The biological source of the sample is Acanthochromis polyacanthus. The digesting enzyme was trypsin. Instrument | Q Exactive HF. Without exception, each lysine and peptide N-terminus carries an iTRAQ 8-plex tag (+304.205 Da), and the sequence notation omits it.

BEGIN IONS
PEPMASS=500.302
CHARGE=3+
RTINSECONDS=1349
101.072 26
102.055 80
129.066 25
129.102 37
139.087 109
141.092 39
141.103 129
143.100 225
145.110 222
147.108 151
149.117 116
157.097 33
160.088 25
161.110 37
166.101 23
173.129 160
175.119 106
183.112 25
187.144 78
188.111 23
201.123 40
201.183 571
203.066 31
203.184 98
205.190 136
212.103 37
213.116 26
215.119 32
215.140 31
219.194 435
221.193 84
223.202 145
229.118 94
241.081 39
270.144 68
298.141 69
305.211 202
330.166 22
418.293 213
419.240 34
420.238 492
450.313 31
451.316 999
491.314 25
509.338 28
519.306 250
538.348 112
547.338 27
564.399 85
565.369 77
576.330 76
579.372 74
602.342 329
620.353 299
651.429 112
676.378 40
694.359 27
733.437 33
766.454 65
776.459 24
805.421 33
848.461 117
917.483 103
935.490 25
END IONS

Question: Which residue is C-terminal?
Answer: Lysine (K)

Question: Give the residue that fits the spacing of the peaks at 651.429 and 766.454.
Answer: Gap 115.025: aspartate (D), residue mass 115.027.

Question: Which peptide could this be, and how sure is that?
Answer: DVTLDSIK
Certainty: 0.99

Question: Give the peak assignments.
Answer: {"305.211": "intact tag", "330.166": "internal TLD", "420.238": "b1", "451.316": "y1", "491.314": "a2", "519.306": "b2", "564.399": "y2", "602.342": "b3-H2O", "620.353": "b3", "651.429": "y3", "733.437": "b4", "766.454": "y4", "848.461": "b5", "917.483": "b6-H2O", "935.490": "b6"}

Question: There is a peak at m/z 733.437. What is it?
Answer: m/z 733.437, ion b4, the first 4 residues (DVTL), charge 1+.

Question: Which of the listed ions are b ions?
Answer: b1, b2, b3, b4, b5 and b6.

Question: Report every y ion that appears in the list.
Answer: y1, y2, y3 and y4.

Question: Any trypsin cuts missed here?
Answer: None present.